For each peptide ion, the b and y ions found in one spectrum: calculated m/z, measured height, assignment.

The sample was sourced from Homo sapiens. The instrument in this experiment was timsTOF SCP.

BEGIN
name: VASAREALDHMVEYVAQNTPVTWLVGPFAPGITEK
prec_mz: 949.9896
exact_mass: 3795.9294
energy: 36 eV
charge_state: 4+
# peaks
377.203 68 y3
480.263 70 y9(2+)
547.309 100 y5
558.308 79 y11(2+)
644.361 69 y6
715.398 60 y7
758.414 66 y14(2+)
836.412 77 b15(2+)
935.959 67 b17(2+)
959.520 69 y9
1016.541 40 y10
1043.505 66 b19(2+)
1115.609 49 y11
1341.671 58 b24(2+)
END

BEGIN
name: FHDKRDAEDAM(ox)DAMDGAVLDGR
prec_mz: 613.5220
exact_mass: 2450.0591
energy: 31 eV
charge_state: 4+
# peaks
232.140 94 y2
285.135 50 b2
347.167 64 y3
460.251 100 y4
559.320 50 y5
630.357 56 y6
687.378 73 y7
802.405 78 y8
870.422 21 b7
882.851 93 b15(2+)
996.415 80 b18(2+)
END

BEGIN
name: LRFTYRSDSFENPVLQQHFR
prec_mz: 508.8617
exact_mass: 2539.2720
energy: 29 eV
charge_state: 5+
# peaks
294.156 16 y4(2+)
322.187 27 y2
414.727 39 y6(2+)
419.240 26 b6(2+)
459.246 21 y3
464.262 36 y7(2+)
512.788 63 y8(2+)
518.309 33 b4
520.270 90 b8(2+)
563.786 27 b9(2+)
587.305 36 y4
681.372 39 b5
701.841 100 b11(2+)
715.363 21 y5
758.863 35 b12(2+)
828.448 17 y6
852.410 16 y14(2+)
927.516 18 y7
END

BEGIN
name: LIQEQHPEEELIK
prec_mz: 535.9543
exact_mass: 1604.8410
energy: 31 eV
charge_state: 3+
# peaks
260.197 36 y2
355.234 37 b3
373.281 26 y3
429.234 33 y7(2+)
484.277 17 b4
497.764 36 y8(2+)
502.324 18 y4
552.770 48 b9(2+)
561.793 35 y9(2+)
612.335 40 b5
617.291 26 b10(2+)
626.314 34 y10(2+)
631.366 13 y5
673.833 26 b11(2+)
690.344 100 y11(2+)
746.886 39 y12(2+)
749.394 24 b6
760.409 24 y6
857.461 71 y7
994.520 54 y8
1104.532 13 b9
1122.579 18 y9
1233.575 11 b10
1346.659 19 b11
END

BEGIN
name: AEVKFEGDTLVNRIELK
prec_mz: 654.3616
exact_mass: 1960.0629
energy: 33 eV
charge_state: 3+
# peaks
260.197 6 y2
300.155 64 b3
428.250 24 b4
489.232 93 b9(2+)
502.324 53 y4
543.338 64 y9(2+)
575.319 40 b5
595.309 66 b11(2+)
600.851 100 y10(2+)
629.362 71 y11(2+)
693.883 57 y12(2+)
704.361 45 b6
761.383 27 b7
767.417 74 y13(2+)
772.468 51 y6
786.923 78 b14(2+)
831.465 84 y14(2+)
851.444 78 b15(2+)
871.536 57 y7
876.410 60 b8
880.999 32 y15(2+)
907.986 61 b16(2+)
945.520 43 y16(2+)
977.457 25 b9
1090.542 35 b10
1257.716 30 y11
END

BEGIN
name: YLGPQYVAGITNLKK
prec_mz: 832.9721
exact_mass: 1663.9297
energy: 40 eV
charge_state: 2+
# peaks
277.155 92 b2
334.176 36 b3
388.292 66 y3
559.287 47 b5
603.382 87 y5
716.466 41 y6
722.351 100 b6
773.488 92 y7
821.419 57 b7
844.525 75 y8
892.456 19 b8
943.594 78 y9
1062.562 36 b10
1106.657 8 y10
1163.609 43 b11
1388.790 41 y13
END

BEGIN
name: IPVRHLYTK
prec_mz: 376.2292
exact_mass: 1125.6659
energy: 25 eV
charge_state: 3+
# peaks
248.160 30 y2
302.190 60 b5(2+)
409.238 31 y6(2+)
411.224 28 y3
458.772 28 y7(2+)
490.787 38 b8(2+)
507.298 100 y8(2+)
524.308 32 y4
603.373 54 b5
661.367 32 y5
817.468 27 y6
916.536 15 y7
END

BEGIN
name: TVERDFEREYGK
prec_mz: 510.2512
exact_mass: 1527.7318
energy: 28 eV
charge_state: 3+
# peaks
326.674 32 y5(2+)
330.166 35 b3
367.198 30 y3
391.196 29 y6(2+)
464.730 60 y7(2+)
486.267 26 b4
496.240 30 y4
517.257 44 b8(2+)
581.778 21 b9(2+)
600.294 37 y9(2+)
601.294 62 b5
652.341 30 y5
663.310 64 b10(2+)
664.815 100 y10(2+)
691.820 48 b11(2+)
714.349 36 y11(2+)
748.362 23 b6
781.384 26 y6
877.405 8 b7
928.452 25 y7
END

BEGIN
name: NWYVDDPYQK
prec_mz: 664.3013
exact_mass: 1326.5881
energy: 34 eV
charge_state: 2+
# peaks
301.130 62 b2
464.193 27 b3
535.287 100 y4
650.314 45 y5
765.341 60 y6
864.410 32 y7
1027.473 46 y8
END

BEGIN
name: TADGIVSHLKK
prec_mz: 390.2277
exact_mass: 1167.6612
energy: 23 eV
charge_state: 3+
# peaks
288.119 11 b3
356.229 33 y6(2+)
388.292 18 y3
412.771 25 y7(2+)
441.282 33 y8(2+)
498.795 100 y9(2+)
525.351 23 y4
534.314 29 y10(2+)
612.383 43 y5
711.451 82 y6
824.535 17 y7
881.557 22 y8
END